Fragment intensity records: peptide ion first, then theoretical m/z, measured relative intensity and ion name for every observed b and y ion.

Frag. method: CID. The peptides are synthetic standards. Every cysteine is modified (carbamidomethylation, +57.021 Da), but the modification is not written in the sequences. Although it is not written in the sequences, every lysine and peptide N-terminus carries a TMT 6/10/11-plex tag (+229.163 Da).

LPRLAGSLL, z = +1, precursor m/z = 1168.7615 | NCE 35
moz = 343.254, ab = 130, ion = b1
moz = 440.307, ab = 20, ion = b2
moz = 573.361, ab = 40, ion = y6
moz = 596.408, ab = 310, ion = b3
moz = 709.492, ab = 120, ion = b4
moz = 729.462, ab = 30, ion = y7
moz = 780.529, ab = 120, ion = b5
moz = 826.515, ab = 1000, ion = y8
moz = 837.551, ab = 100, ion = b6
moz = 924.583, ab = 230, ion = b7
moz = 1037.667, ab = 730, ion = b8

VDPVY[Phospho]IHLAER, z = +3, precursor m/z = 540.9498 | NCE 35
moz = 175.119, ab = 80, ion = y1
moz = 304.162, ab = 60, ion = y2
moz = 313.174, ab = 220, ion = y5++
moz = 329.239, ab = 70, ion = b1
moz = 369.716, ab = 90, ion = y6++
moz = 375.199, ab = 370, ion = y3
moz = 444.266, ab = 1000, ion = b2
moz = 488.283, ab = 600, ion = y4
moz = 491.231, ab = 260, ion = y7++
moz = 567.283, ab = 340, ion = b7++
moz = 589.292, ab = 780, ion = y9++
moz = 623.825, ab = 150, ion = b8++
moz = 625.342, ab = 480, ion = y5
moz = 640.387, ab = 400, ion = b4
moz = 646.805, ab = 30, ion = y10++
moz = 659.344, ab = 60, ion = b9++
moz = 723.865, ab = 270, ion = b10++
moz = 738.426, ab = 160, ion = y6
moz = 883.416, ab = 190, ion = b5
moz = 981.455, ab = 180, ion = y7
moz = 996.500, ab = 210, ion = b6

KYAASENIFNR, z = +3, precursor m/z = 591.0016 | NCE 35
moz = 175.119, ab = 40, ion = y1
moz = 289.162, ab = 20, ion = y2
moz = 294.218, ab = 121, ion = b1++
moz = 375.749, ab = 151, ion = b2++
moz = 411.268, ab = 414, ion = b3++
moz = 436.230, ab = 61, ion = y3
moz = 446.786, ab = 242, ion = b4++
moz = 490.302, ab = 121, ion = b5++
moz = 549.314, ab = 51, ion = y4
moz = 554.824, ab = 263, ion = b6++
moz = 611.845, ab = 1000, ion = b7++
moz = 663.357, ab = 172, ion = y5
moz = 668.387, ab = 565, ion = b8++
moz = 741.922, ab = 242, ion = b9++
moz = 750.491, ab = 30, ion = b2
moz = 792.400, ab = 71, ion = y6
moz = 798.943, ab = 414, ion = b10++
moz = 821.529, ab = 40, ion = b3
moz = 879.432, ab = 121, ion = y7
moz = 892.566, ab = 20, ion = b4
moz = 950.469, ab = 172, ion = y8
moz = 1021.506, ab = 61, ion = y9
moz = 1184.569, ab = 71, ion = y10

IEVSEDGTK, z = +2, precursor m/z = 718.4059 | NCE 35
moz = 343.254, ab = 140, ion = b1
moz = 376.276, ab = 110, ion = y1
moz = 433.227, ab = 30, ion = y6++
moz = 472.297, ab = 390, ion = b2
moz = 477.323, ab = 40, ion = y2
moz = 534.345, ab = 990, ion = y3
moz = 547.282, ab = 10, ion = y8++
moz = 571.365, ab = 210, ion = b3
moz = 649.372, ab = 120, ion = y4
moz = 658.397, ab = 80, ion = b4
moz = 778.414, ab = 60, ion = y5
moz = 787.440, ab = 130, ion = b5
moz = 865.446, ab = 300, ion = y6
moz = 902.467, ab = 1000, ion = b6
moz = 959.488, ab = 60, ion = b7
moz = 964.515, ab = 300, ion = y7
moz = 1060.536, ab = 60, ion = b8
moz = 1093.557, ab = 260, ion = y8

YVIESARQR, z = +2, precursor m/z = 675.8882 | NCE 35
moz = 303.178, ab = 141, ion = y2
moz = 393.234, ab = 438, ion = b1
moz = 459.279, ab = 31, ion = y3
moz = 479.775, ab = 31, ion = y8++
moz = 492.302, ab = 438, ion = b2
moz = 524.803, ab = 422, ion = b7++
moz = 530.316, ab = 62, ion = y4
moz = 588.832, ab = 641, ion = b8++
moz = 605.386, ab = 328, ion = b3
moz = 617.348, ab = 578, ion = y5
moz = 734.429, ab = 1000, ion = b4
moz = 746.390, ab = 125, ion = y6
moz = 821.461, ab = 125, ion = b5
moz = 859.474, ab = 219, ion = y7
moz = 892.498, ab = 141, ion = b6
moz = 958.543, ab = 203, ion = y8
moz = 1048.599, ab = 234, ion = b7
moz = 1176.657, ab = 391, ion = b8

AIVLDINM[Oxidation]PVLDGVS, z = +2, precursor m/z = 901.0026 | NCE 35
moz = 414.291, ab = 71, ion = b2
moz = 490.251, ab = 71, ion = y5
moz = 513.360, ab = 95, ion = b3
moz = 626.444, ab = 167, ion = b4
moz = 686.372, ab = 405, ion = y7
moz = 741.471, ab = 95, ion = b5
moz = 833.407, ab = 71, ion = y8
moz = 854.555, ab = 310, ion = b6
moz = 947.450, ab = 119, ion = y9
moz = 968.598, ab = 119, ion = b7
moz = 1060.534, ab = 48, ion = y10
moz = 1115.633, ab = 1000, ion = b8
moz = 1175.561, ab = 71, ion = y11
moz = 1288.645, ab = 48, ion = y12
moz = 1311.754, ab = 262, ion = b10
moz = 1387.714, ab = 48, ion = y13
moz = 1424.839, ab = 71, ion = b11
moz = 1539.865, ab = 24, ion = b12

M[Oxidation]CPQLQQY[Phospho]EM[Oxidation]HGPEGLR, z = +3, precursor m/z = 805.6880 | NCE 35
moz = 286.164, ab = 20, ion = y5++
moz = 288.203, ab = 30, ion = y2
moz = 345.224, ab = 430, ion = y3
moz = 377.206, ab = 90, ion = b1
moz = 383.204, ab = 230, ion = y7++
moz = 456.721, ab = 150, ion = y8++
moz = 474.267, ab = 60, ion = y4
moz = 521.243, ab = 70, ion = y9++
moz = 537.236, ab = 250, ion = b2
moz = 571.320, ab = 360, ion = y5
moz = 628.341, ab = 1000, ion = y6
moz = 634.289, ab = 80, ion = b3
moz = 642.758, ab = 150, ion = y10++
moz = 706.787, ab = 110, ion = y11++
moz = 762.348, ab = 630, ion = b4
moz = 765.400, ab = 560, ion = y7
moz = 770.816, ab = 230, ion = y12++
moz = 827.358, ab = 180, ion = y13++
moz = 875.432, ab = 370, ion = b5
moz = 891.387, ab = 200, ion = y14++
moz = 894.361, ab = 380, ion = b11++
moz = 912.436, ab = 170, ion = y8
moz = 922.872, ab = 260, ion = b12++
moz = 939.914, ab = 240, ion = y15++
moz = 971.398, ab = 50, ion = b13++
moz = 1003.490, ab = 510, ion = b6
moz = 1019.929, ab = 50, ion = y16++
moz = 1035.920, ab = 410, ion = b14++
moz = 1041.478, ab = 120, ion = y9
moz = 1064.430, ab = 160, ion = b15++
moz = 1120.973, ab = 570, ion = b16++
moz = 1131.549, ab = 160, ion = b7
moz = 1284.508, ab = 90, ion = y10
moz = 1374.578, ab = 60, ion = b8
moz = 1412.566, ab = 60, ion = y11
moz = 1503.621, ab = 70, ion = b9
moz = 1650.656, ab = 50, ion = b10
moz = 1653.709, ab = 20, ion = y13

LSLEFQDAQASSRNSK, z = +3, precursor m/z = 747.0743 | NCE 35
moz = 343.254, ab = 60, ion = b1
moz = 376.276, ab = 30, ion = y1
moz = 410.746, ab = 10, ion = y5++
moz = 430.286, ab = 50, ion = b2
moz = 454.262, ab = 10, ion = y6++
moz = 463.308, ab = 40, ion = y2
moz = 489.780, ab = 20, ion = y7++
moz = 543.370, ab = 50, ion = b3
moz = 553.809, ab = 10, ion = y8++
moz = 577.351, ab = 60, ion = y3
moz = 589.328, ab = 1000, ion = y9++
moz = 646.841, ab = 40, ion = y10++
moz = 672.413, ab = 200, ion = b4
moz = 710.871, ab = 50, ion = y11++
moz = 784.405, ab = 110, ion = y12++
moz = 819.481, ab = 70, ion = b5
moz = 820.484, ab = 40, ion = y5
moz = 831.936, ab = 50, ion = b13++
moz = 848.926, ab = 60, ion = y13++
moz = 888.958, ab = 20, ion = b14++
moz = 905.468, ab = 90, ion = y14++
moz = 907.516, ab = 20, ion = y6
moz = 932.474, ab = 20, ion = b15++
moz = 947.540, ab = 40, ion = b6
moz = 948.984, ab = 210, ion = y15++
moz = 978.553, ab = 20, ion = y7
moz = 1062.567, ab = 330, ion = b7
moz = 1106.612, ab = 10, ion = y8
moz = 1133.604, ab = 30, ion = b8
moz = 1177.649, ab = 20, ion = y9
moz = 1261.663, ab = 20, ion = b9
moz = 1332.700, ab = 10, ion = b10

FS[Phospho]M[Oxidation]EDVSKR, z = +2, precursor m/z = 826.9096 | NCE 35
moz = 359.742, ab = 50, ion = y4++
moz = 377.239, ab = 190, ion = b1
moz = 417.256, ab = 10, ion = y5++
moz = 481.777, ab = 70, ion = y6++
moz = 532.377, ab = 130, ion = y2
moz = 544.237, ab = 190, ion = b2
moz = 555.295, ab = 90, ion = y7++
moz = 619.409, ab = 240, ion = y3
moz = 638.794, ab = 340, ion = y8++
moz = 691.272, ab = 110, ion = b3
moz = 718.477, ab = 1000, ion = y4
moz = 739.854, ab = 300, ion = b8++
moz = 833.504, ab = 150, ion = y5
moz = 935.342, ab = 430, ion = b5
moz = 962.547, ab = 150, ion = y6
moz = 1034.410, ab = 120, ion = b6
moz = 1109.582, ab = 200, ion = y7
moz = 1121.442, ab = 20, ion = b7
moz = 1276.581, ab = 110, ion = y8
moz = 1478.700, ab = 70, ion = b8

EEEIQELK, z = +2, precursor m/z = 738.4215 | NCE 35
moz = 359.213, ab = 410, ion = b1
moz = 373.734, ab = 20, ion = y4++
moz = 376.276, ab = 980, ion = y1
moz = 430.276, ab = 30, ion = y5++
moz = 488.255, ab = 500, ion = b2
moz = 489.360, ab = 970, ion = y2
moz = 494.797, ab = 20, ion = y6++
moz = 559.319, ab = 30, ion = y7++
moz = 617.298, ab = 950, ion = b3
moz = 618.402, ab = 800, ion = y3
moz = 730.382, ab = 1000, ion = b4
moz = 746.461, ab = 250, ion = y4
moz = 858.441, ab = 500, ion = b5
moz = 859.545, ab = 840, ion = y5
moz = 987.483, ab = 940, ion = b6
moz = 988.588, ab = 1000, ion = y6
moz = 1100.567, ab = 430, ion = b7
moz = 1117.630, ab = 330, ion = y7

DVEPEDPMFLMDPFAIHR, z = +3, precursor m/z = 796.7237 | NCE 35
moz = 248.653, ab = 10, ion = y4++
moz = 312.178, ab = 100, ion = y2
moz = 345.197, ab = 30, ion = b1
moz = 370.714, ab = 380, ion = y6++
moz = 425.262, ab = 90, ion = y3
moz = 428.227, ab = 50, ion = y7++
moz = 444.266, ab = 40, ion = b2
moz = 493.747, ab = 60, ion = y8++
moz = 496.299, ab = 200, ion = y4
moz = 550.289, ab = 60, ion = y9++
moz = 573.308, ab = 370, ion = b3
moz = 623.824, ab = 150, ion = y10++
moz = 643.367, ab = 120, ion = y5
moz = 670.361, ab = 20, ion = b4
moz = 689.344, ab = 50, ion = y11++
moz = 737.870, ab = 790, ion = y12++
moz = 740.420, ab = 1000, ion = y6
moz = 799.404, ab = 30, ion = b5
moz = 855.447, ab = 570, ion = y7
moz = 908.431, ab = 60, ion = y15++
moz = 914.430, ab = 990, ion = b6
moz = 972.953, ab = 10, ion = y16++
moz = 986.488, ab = 650, ion = y8
moz = 1011.483, ab = 30, ion = b7
moz = 1022.487, ab = 20, ion = y17++
moz = 1099.572, ab = 300, ion = y9
moz = 1107.526, ab = 180, ion = b17++
moz = 1142.524, ab = 480, ion = b8
moz = 1246.640, ab = 130, ion = y10
moz = 1289.592, ab = 160, ion = b9
moz = 1377.681, ab = 20, ion = y11
moz = 1402.676, ab = 80, ion = b10
moz = 1474.733, ab = 10, ion = y12
moz = 1533.717, ab = 40, ion = b11
moz = 1648.744, ab = 240, ion = b12

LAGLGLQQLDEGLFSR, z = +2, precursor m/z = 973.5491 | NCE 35
moz = 343.254, ab = 140, ion = b1
moz = 471.313, ab = 210, ion = b3
moz = 522.303, ab = 20, ion = y4
moz = 579.325, ab = 330, ion = y5
moz = 584.397, ab = 220, ion = b4
moz = 641.418, ab = 240, ion = b5
moz = 708.367, ab = 1000, ion = y6
moz = 754.502, ab = 210, ion = b6
moz = 802.426, ab = 10, ion = y15++
moz = 823.394, ab = 150, ion = y7
moz = 882.561, ab = 210, ion = b7
moz = 936.479, ab = 110, ion = y8
moz = 1010.620, ab = 160, ion = b8
moz = 1064.537, ab = 130, ion = y9
moz = 1123.704, ab = 130, ion = b9
moz = 1192.596, ab = 140, ion = y10
moz = 1238.731, ab = 850, ion = b10
moz = 1305.680, ab = 90, ion = y11
moz = 1362.701, ab = 380, ion = y12
moz = 1367.773, ab = 210, ion = b11
moz = 1424.795, ab = 40, ion = b12
moz = 1475.785, ab = 80, ion = y13
moz = 1532.807, ab = 270, ion = y14
moz = 1537.879, ab = 80, ion = b13
moz = 1603.844, ab = 330, ion = y15
moz = 1684.947, ab = 40, ion = b14
moz = 1771.979, ab = 50, ion = b15